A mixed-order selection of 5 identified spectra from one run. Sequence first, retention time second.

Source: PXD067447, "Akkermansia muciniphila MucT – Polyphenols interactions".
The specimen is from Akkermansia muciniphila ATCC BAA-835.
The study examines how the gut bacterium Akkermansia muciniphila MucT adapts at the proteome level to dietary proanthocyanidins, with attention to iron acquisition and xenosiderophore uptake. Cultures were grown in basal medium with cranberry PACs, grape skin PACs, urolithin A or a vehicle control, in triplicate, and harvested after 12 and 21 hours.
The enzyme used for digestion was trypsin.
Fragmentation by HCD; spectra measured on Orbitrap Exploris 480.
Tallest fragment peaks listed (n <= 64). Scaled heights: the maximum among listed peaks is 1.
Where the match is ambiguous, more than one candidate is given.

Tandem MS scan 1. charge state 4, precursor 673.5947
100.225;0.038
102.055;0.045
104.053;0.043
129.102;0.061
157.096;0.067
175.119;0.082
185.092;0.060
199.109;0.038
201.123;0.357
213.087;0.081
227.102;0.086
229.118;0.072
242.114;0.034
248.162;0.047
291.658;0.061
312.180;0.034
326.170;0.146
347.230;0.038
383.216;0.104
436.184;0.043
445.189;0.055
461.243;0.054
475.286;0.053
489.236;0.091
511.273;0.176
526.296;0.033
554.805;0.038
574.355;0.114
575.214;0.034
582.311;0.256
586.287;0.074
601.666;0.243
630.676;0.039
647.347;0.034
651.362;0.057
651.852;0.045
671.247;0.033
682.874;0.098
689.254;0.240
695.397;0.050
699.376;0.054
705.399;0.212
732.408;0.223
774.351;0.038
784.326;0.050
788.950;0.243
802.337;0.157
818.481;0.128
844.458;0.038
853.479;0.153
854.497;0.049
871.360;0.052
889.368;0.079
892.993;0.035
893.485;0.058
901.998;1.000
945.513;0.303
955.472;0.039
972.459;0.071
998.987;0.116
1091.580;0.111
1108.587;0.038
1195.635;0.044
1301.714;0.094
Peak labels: y1 +R (175.119), y2 +H (312.180), y3 +A (383.216), y4 +Q (511.273), y5 +A (582.311), y5^2 (291.658), y6 +I (695.397), y11^2 (647.347), y12^2 +A (682.874), y13^2 +V (732.408), y14^2 +I (788.950), y14^3 (526.296), y15^2 +E (853.479), y16^2 +P (901.998), y16^3 (601.666), y17^2 +S (945.513), y17^3 (630.676), b2 +SP (185.092), b3 +G (242.114), b6 +SMD (575.214), b7 +N (689.254), b8 +I (802.337), b9 +S (889.368), b19^2 (998.987), y15-18^2 (844.458), y16-18^2 (892.993), y16-17^2 (893.485), b7-18 (671.247), b8-18 (784.326), b9-18 (871.360), a2 (157.096), a8 (774.351), int PE-28 (199.109), int IS (201.123), int PE (227.102), E immonium (102.055), M immonium (104.053)
Candidates: {"SPGSMDNISPEIVARIAEEIAQAHR": "almost certain, 98%"}
Probably co-isolated: DIPDIYPIGSEIMVQVTK (3+, m/z 673.36): b2 (229.118), y2 (248.162), b3 (326.170), y3 (347.230), y4 (475.286), y5 (574.355), y6 (705.399), y7 (818.481), y10 (1091.580), y12 (1301.714)
Recorded at 48.4 min

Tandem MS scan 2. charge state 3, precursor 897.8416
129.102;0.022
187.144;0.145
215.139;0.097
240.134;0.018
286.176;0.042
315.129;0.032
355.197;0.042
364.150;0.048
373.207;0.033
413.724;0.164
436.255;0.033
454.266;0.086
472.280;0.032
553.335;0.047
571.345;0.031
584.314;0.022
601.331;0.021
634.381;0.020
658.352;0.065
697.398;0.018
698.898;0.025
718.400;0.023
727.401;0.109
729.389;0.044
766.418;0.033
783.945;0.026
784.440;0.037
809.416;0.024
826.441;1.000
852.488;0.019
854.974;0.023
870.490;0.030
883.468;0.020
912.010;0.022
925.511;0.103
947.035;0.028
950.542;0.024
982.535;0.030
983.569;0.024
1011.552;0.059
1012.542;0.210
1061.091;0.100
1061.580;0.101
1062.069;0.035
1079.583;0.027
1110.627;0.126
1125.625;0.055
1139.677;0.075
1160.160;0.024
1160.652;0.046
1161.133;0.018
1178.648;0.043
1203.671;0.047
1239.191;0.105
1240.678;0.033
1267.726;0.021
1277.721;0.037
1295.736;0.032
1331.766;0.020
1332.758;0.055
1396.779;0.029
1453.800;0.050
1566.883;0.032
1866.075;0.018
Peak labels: y5 (601.331), y6 +G (658.352), y7 +A (729.389), y8 +P (826.441), y8^2 (413.724), y9 +V (925.511), y10 +S (1012.542), y11 +L (1125.625), y13 +GL (1295.736), y16^2 +RQE (854.974), y18^2 +AL (947.035), y19^2 +E (1011.552), y20^2 +V (1061.091), y21^2 +V (1110.627), y22^2 +V (1160.160), y23^2 +S (1203.671), y24^2 +A (1239.191), b2 +TI (215.139), b3 +A (286.176), b4 +S (373.207), b5 +V (472.280), b6 +V (571.345), b9 +VEA (870.490), b10 +L (983.569), b11 +R (1139.677), b12 +Q (1267.726), b13 +E (1396.779), b13^2 (698.898), b14 +G (1453.800), b14^2 (727.401), b15 +L (1566.883), b15^2 (783.945), b18 +LSV (1866.075), y8-17 (809.416), y13-18 (1277.721), b4-18 (355.197), b5-18 (454.266), b6-18 (553.335), b9-18 (852.488), b14-18^2 (718.400), a2 (187.144), int QEG (315.129), b15^2 iso1 (784.440)
Candidates: {"TIASVVVEALRQEGLLSVPAGPETVR": "almost certain, 99%"}
Recorded at 54.4 min

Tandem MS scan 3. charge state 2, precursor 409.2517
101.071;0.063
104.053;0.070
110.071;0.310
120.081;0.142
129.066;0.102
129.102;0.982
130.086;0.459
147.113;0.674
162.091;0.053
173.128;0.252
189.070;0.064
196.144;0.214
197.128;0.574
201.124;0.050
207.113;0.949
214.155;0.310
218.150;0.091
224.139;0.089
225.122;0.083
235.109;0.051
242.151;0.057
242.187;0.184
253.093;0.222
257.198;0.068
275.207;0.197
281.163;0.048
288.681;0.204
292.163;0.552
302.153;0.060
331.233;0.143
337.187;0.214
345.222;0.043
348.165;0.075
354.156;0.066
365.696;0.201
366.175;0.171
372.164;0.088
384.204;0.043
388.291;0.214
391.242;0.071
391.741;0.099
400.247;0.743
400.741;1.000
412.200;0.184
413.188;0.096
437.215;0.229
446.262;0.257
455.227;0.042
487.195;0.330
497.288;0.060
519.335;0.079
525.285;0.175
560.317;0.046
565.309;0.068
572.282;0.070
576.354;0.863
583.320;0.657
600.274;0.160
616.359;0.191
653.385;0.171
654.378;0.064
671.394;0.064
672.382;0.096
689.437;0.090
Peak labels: y1 +K (147.113), y2 +K (275.207), y3 +L (388.291), y4 +M (519.335), y5 +G (576.354), y5^2 (288.681), y6 +I (689.437), y6^2 (345.222), b2 +QI (242.151), b6 (671.394), y1-18 (129.102), y1-17 (130.086), y2-18 (257.198), b2-18 (224.139), b2-17 (225.122), b3-18 (281.163), b4-18 (412.200), b4-17 (413.188), b5-18 (525.285), b6-18 (653.385), a1 (101.071), a2 (214.155), p-18^2 (400.247), p-17^2 (400.741), int GM (189.070), int LK (242.187), int IGM (302.153), M immonium (104.053)
Candidates: {"QIGMLKK": "almost certain, 99%"}
Probably co-isolated: SFHDLAK (2+, m/z 409.21): y2 (218.150), b2 (235.109), y3 (331.233), b3 (372.164), y4 (446.262), b4 (487.195), y5 (583.320), b5 (600.274)
Recorded at 10.6 min

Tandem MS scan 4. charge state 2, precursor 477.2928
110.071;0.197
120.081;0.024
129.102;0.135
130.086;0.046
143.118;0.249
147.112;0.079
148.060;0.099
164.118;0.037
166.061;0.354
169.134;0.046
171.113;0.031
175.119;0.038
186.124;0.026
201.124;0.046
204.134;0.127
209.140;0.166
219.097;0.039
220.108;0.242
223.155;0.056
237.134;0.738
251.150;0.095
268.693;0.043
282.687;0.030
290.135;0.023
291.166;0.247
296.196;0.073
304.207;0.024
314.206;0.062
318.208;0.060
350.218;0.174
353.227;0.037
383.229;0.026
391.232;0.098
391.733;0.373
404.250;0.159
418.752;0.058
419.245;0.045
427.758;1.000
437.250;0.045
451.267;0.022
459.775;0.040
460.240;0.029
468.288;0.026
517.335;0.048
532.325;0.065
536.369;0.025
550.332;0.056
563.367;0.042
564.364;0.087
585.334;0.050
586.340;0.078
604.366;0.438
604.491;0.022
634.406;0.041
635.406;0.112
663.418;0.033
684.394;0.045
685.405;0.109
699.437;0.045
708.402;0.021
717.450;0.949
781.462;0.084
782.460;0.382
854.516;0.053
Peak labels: y1 +K (147.112), y2 +G (204.134), y3 +S (291.166), y4 +L (404.250), y5 +I (517.335), y6 +S (604.366), y7 +L (717.450), y8 +H (854.516), y8^2 (427.758), b2 +VH (237.134), b3 +L (350.218), b4 +S (437.250), b5 +I (550.332), b6 +L (663.418), y1-18 (129.102), y1-17 (130.086), y2-18 (186.124), y7-18 (699.437), y8-18^2 (418.752), b5-18 (532.325), a2 (209.140), p-18^2 (468.288), int LS (201.124), int HL-28 (223.155), int HL (251.150), int LSI-18 (296.196), int LSI (314.206), int HLSI (451.267), H immonium (110.071)
Candidates: {"VHLSILSGK": "almost certain, 99%"}
Recorded at 21.9 min

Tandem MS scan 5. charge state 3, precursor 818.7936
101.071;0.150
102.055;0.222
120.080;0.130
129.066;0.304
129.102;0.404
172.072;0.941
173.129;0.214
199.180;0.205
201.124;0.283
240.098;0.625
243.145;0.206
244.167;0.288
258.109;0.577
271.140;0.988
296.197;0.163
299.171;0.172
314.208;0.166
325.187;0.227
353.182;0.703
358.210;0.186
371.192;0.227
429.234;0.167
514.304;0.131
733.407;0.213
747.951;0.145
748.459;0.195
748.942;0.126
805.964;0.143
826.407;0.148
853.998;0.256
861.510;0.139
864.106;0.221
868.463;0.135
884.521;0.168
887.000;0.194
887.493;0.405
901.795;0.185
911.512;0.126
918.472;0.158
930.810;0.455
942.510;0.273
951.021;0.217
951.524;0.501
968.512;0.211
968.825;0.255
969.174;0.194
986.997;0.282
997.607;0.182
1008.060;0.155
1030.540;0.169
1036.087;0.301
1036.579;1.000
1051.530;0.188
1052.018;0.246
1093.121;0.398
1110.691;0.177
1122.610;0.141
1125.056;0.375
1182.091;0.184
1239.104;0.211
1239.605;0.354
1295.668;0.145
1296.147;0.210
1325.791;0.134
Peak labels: y2 +PK (244.167), y3 +N (358.210), y5 +GV (514.304), y8 +KEL (884.521), y9 +L (997.607), y10 +L (1110.691), y14^2 (747.951), y16^2 +YD (887.000), y17^2 +Q (951.021), y19^2 +GI (1036.087), b2 +GN (172.072), b3 +V (271.140), y1-18 (129.102), y17-17^2 (942.510), a3 (243.145), int GIQ (299.171), Q immonium (101.071), E immonium (102.055), y14^2 iso1 (748.459)
Candidates: {"GNVIGIQYDGLDVLLKELGVNPK": "almost certain, 99%"}
Recorded at 55.6 min